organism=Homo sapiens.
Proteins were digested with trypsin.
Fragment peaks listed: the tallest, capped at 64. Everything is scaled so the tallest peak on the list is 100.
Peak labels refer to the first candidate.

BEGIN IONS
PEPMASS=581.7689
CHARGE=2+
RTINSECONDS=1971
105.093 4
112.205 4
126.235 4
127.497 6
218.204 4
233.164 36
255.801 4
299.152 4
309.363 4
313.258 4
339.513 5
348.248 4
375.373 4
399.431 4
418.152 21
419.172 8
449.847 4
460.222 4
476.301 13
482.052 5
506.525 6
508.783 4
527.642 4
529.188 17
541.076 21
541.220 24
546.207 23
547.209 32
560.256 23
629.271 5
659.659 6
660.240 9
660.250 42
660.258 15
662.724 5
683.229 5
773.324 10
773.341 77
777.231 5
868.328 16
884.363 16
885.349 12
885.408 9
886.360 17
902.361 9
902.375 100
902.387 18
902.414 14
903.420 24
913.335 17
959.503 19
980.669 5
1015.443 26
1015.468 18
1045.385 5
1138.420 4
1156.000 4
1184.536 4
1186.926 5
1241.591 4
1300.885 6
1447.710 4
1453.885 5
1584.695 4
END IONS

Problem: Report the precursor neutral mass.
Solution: 1161.523 Da, obtained as 2 × (m/z − 1.00728).

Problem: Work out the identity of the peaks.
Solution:
418.152,y2 +Y[Phospho]R
546.207,y3 +Q
660.250,y4 +N
773.341,y5 +L
902.375,y6 +E
1015.468,y7 +L
529.188,y3-NH3
884.363,y6-H2O
885.349,y6-NH3
233.164,a2

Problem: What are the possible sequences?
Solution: FLELNQY[Phospho]R (secure)

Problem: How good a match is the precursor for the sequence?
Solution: By calculation the m/z is 581.7683, which means an error of +1.1 ppm.

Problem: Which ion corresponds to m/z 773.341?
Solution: The ion y5 gives the peak at m/z 773.341; it corresponds to the last 5 residues (LNQYR), charge 1+.

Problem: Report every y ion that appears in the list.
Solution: y2, y3, y4, y5, y6 and y7.